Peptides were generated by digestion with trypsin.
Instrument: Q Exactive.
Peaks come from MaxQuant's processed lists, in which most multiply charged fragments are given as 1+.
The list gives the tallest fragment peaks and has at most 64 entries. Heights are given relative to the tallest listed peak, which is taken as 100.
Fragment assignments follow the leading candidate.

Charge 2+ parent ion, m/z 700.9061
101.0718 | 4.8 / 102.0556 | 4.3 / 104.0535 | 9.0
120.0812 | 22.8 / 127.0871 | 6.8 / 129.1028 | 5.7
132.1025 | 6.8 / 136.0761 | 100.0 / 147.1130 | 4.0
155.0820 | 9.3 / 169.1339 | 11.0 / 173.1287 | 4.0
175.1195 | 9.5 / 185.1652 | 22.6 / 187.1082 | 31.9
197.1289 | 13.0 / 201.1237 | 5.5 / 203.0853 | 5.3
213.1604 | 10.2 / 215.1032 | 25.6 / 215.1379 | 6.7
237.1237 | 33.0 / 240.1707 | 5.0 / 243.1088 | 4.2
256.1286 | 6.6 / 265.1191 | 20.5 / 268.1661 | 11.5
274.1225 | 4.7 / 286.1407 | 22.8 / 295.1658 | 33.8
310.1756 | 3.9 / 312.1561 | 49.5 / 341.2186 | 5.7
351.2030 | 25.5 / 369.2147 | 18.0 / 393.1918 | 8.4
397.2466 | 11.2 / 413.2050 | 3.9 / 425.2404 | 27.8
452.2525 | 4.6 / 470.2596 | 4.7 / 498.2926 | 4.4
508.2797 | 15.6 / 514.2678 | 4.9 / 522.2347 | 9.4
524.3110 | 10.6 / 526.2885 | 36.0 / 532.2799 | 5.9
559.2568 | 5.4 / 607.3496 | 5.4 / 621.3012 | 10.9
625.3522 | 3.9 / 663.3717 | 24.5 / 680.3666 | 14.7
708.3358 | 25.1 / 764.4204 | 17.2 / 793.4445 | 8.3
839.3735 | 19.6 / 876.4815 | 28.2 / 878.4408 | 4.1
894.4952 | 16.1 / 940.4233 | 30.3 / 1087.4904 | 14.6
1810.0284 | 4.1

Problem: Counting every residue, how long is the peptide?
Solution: Number of residues: 13.

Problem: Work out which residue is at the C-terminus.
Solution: Leucine or isoleucine, i.e. L/I.

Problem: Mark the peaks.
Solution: 132.1025 = y1, 295.1658 = y2, 663.3717 = y6, 764.4204 = y7, 213.1604 = b2, 524.3110 = b5, 185.1652 = a2, 256.1286 = internal TPG, 268.1661 = internal PGI, 312.1561 = internal PVD, 369.2147 = internal ITPG, 425.2404 = internal IPVD, 526.2885 = internal PVDIT, 532.2799 = internal PGITY, 136.0761 = Y immonium

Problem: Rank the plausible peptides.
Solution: VIPVDITPGITYL
Estimated confidence: high, 98%

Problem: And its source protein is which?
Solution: Uncharacterized protein (Tb09.160.0720, Q38FW7), residues 557 to 569.

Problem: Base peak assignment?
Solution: You are looking at Y immonium at m/z 136.0761, which corresponds to the immonium ion of tyrosine.

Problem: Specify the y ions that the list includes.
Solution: y1, y2, y6 and y7.